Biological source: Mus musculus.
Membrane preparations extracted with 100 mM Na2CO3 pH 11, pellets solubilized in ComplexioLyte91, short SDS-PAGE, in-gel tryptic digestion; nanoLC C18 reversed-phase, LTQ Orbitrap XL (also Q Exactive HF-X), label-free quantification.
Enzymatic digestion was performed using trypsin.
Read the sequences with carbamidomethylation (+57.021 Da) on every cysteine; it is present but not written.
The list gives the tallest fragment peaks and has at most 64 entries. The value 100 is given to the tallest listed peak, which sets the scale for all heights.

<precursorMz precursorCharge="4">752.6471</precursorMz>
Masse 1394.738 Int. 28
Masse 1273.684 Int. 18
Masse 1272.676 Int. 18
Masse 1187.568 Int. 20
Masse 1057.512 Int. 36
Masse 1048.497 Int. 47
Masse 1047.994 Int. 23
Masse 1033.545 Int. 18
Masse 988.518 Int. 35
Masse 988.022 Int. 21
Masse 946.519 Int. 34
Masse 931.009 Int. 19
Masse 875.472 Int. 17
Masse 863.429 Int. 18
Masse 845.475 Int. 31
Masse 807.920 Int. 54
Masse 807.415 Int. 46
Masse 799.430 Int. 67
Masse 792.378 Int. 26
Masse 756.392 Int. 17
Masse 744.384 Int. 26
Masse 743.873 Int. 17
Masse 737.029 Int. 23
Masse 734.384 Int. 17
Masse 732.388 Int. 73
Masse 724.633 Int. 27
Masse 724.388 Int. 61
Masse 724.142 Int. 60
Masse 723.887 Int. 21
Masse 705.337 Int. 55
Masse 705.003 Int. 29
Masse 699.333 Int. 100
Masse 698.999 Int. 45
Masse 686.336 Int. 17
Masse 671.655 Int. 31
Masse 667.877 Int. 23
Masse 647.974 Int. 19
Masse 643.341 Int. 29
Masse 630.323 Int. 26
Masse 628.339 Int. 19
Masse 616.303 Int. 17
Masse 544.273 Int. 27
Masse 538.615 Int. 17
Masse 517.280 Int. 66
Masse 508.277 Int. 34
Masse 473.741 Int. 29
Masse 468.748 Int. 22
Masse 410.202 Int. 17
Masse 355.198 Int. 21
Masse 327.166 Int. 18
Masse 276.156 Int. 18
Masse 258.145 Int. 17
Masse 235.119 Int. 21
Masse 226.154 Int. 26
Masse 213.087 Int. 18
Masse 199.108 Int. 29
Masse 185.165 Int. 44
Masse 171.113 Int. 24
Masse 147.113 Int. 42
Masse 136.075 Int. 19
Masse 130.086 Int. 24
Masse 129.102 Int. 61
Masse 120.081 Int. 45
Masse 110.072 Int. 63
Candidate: DPVLRPGVLGNFEPKEPEPHGVVGGPGEK (90%)
Modifications: none
Theoretical neutral mass: 3006.5563 Da
Precursor error: +1.0 ppm
Species: Mus musculus
Identified fragments: y9 = 799.430, y11++ = 517.280, imm(H) = 110.072, y28++++ iso2 = 724.388, y1-H2O = 129.102, y28++++ iso1 = 724.142, y16++ iso1 = 807.920, y16++ = 807.415, imm(F) = 120.081, y1 = 147.113, b18++ iso1 = 988.518, y7 = 643.341, b13 = 1394.738, y28++++ iso3 = 724.633, y6 = 544.273, y13++ = 630.323, y1-NH3 = 130.086, y10++ = 468.748, b18++ = 988.022, int(EPK) = 355.198, y28++++ = 723.887, y11 = 1033.545, y17-NH3++ = 863.429, y2 = 276.156, b2 = 213.087, y2-H2O = 258.145, y16+++ = 538.615, y14-NH3++ = 686.336
Likely co-fragmented peptide: VISHAISEHVEDAGVHSGDATLM[+15.9949]LPTQTISQGAIEK (5+, m/z 752.38): y7 = 732.388, y8 = 845.475, y9 = 946.519, y12 = 1272.676